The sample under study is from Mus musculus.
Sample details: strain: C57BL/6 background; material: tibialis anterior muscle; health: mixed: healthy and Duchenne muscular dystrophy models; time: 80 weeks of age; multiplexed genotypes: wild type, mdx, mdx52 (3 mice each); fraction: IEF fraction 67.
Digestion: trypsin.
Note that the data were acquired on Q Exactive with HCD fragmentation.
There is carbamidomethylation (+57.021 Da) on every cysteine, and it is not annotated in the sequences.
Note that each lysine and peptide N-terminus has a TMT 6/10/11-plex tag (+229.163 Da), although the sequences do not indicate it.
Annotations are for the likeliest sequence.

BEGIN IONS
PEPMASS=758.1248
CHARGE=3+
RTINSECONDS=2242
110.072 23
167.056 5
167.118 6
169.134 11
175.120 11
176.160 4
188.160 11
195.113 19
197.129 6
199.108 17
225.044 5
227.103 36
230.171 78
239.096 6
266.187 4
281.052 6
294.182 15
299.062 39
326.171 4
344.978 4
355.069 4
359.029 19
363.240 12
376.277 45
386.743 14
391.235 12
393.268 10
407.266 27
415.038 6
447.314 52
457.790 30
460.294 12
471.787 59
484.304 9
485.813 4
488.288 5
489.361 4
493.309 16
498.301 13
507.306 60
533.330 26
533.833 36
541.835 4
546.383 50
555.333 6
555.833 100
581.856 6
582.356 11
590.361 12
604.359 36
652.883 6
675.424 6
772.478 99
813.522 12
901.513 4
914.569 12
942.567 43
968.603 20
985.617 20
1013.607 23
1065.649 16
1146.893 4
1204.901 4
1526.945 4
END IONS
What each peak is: b6++ at 555.833; y5 at 772.478; intact tag at 230.171; b5++ at 507.306; b4++ at 471.787; y2 at 447.314; y3 at 546.383; y1 at 376.277; b4 at 942.567; b7++ at 604.359; int. PE at 227.103; b3++ at 407.266; y8++ at 533.330; b5 at 1013.607; y7 at 968.603; a5 at 985.617; int. PP at 195.113; int. PE-CO at 199.108; y8 at 1065.649; int. PPV at 294.182; y5++ at 386.743; b5-H2O++ at 498.301; int. PPPV at 391.235; b3 at 813.522; a4 at 914.569; int. PV-CO at 169.134; y4 at 675.424; b8++ at 652.883; int. PV at 197.129; y9++ at 581.856; int. PP-CO at 167.118; int. PPPPV at 488.288; int. VPE at 326.171
Sequence: PKEEAPPPPVPEVAK
Chance of being right: 0.99
Mods: only the fixed ones
Precursor error: +3.5 ppm
Bond coverage: 11 of 14
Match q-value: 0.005
Source protein: Titin (Ttn, E9Q8N1)
Residues: 8994-9008
Neutral mass: 2271.353 Da
Order not fixed by the main ion series: P1-E3, P9-V10